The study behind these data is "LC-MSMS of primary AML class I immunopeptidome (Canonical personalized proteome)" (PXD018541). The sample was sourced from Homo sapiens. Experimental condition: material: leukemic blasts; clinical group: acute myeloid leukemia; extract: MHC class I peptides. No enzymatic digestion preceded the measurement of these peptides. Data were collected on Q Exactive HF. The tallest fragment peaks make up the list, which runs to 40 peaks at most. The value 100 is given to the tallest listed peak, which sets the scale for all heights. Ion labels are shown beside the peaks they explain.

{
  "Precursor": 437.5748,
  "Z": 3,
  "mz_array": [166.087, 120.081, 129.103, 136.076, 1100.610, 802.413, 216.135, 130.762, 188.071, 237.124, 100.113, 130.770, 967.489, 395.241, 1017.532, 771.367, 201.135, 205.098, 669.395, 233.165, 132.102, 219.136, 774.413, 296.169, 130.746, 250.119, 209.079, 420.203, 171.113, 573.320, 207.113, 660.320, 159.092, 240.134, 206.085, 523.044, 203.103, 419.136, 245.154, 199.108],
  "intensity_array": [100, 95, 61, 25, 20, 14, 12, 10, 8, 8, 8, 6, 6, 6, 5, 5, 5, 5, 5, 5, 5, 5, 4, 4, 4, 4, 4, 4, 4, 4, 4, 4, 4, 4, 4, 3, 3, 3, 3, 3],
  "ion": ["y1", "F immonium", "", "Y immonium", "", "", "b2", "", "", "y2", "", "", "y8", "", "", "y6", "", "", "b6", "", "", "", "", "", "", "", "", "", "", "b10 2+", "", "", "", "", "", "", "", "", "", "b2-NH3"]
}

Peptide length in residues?
The peptide has 11 residues.

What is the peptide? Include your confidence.
  KSKPVEKNYAF (prob. 99%)

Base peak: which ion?
m/z 166.087 = y1; the last residue (F), charge 1+.